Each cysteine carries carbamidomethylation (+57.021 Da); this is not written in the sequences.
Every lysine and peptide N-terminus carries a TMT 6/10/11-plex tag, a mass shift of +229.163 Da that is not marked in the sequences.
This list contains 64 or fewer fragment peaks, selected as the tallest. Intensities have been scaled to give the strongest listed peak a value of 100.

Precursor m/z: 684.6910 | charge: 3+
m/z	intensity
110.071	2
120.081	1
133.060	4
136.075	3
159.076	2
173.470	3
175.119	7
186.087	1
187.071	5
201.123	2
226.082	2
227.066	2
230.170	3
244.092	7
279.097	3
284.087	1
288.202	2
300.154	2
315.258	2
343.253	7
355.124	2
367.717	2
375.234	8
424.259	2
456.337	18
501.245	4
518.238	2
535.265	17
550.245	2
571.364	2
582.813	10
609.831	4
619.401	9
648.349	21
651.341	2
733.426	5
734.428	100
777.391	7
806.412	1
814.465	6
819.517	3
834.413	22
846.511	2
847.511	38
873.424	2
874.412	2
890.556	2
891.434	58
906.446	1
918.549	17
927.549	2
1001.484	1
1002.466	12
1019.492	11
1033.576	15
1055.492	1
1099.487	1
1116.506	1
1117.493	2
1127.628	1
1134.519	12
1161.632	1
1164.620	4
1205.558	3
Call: LIYDLADQGGELCSLR
Estimated probability: 99%
PTMs: only the fixed ones; Formula: C86[13C]4H147N22[15N]O29S; Intensity explained: 87%; Bond coverage: 15 of 15; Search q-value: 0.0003; From protein: Histidine--tRNA ligase, mitochondrial (CTHT_0057790, G0SCM8); Protein positions: 63-78; Organism: Chaetomium thermophilum; Neutral mass: 2051.051 Da; Order not shown by the fragments: none
Annotated peaks:
110.071	2	none
120.081	1	none
133.060	4	none
136.075	3	immonium Y
159.076	2	int AD-CO
173.470	3	none
175.119	7	y1
186.087	1	int QG
187.071	5	int AD
201.123	2	int SL
226.082	2	none
227.066	2	none
230.170	3	whole tag
244.092	7	int DQ
279.097	3	int YD
284.087	1	none
288.202	2	y2
300.154	2	int DLA
315.258	2	a1
343.253	7	b1
355.124	2	none
367.717	2	none
375.234	8	y3
424.259	2	none
456.337	18	b2
501.245	4	y9-H2O(2+)
518.238	2	y4-NH3
535.265	17	y4
550.245	2	none
571.364	2	none
582.813	10	none
609.831	4	none
619.401	9	b3
648.349	21	y5
651.341	2	none
733.426	5	none
734.428	100	b4
777.391	7	y6
806.412	1	none
814.465	6	none
819.517	3	a5
834.413	22	y7
846.511	2	none
847.511	38	b5
873.424	2	y8-H2O
874.412	2	y8-NH3
890.556	2	a6
891.434	58	y8
906.446	1	none
918.549	17	b6
927.549	2	none
1001.484	1	y9-H2O
1002.466	12	y9-NH3
1019.492	11	y9
1033.576	15	b7
1055.492	1	none
1099.487	1	none
1116.506	1	y10-H2O
1117.493	2	y10-NH3
1127.628	1	none
1134.519	12	y10
1161.632	1	b8
1164.620	4	none
1205.558	3	y11

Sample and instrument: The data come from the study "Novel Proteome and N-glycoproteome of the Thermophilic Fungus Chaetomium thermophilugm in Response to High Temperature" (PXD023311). Sample origin: Thermochaetoides thermophila. Sample conditions: strain: CGMCC 3.17990; material: mycelium; medium: CCM medium; time: 3 days growth; temperature: 30, 50 and 55 °C mixed in one TMT set; fraction: 17. Cleavage enzyme: trypsin. Precursors were fragmented using HCD; instrument: Q Exactive Plus.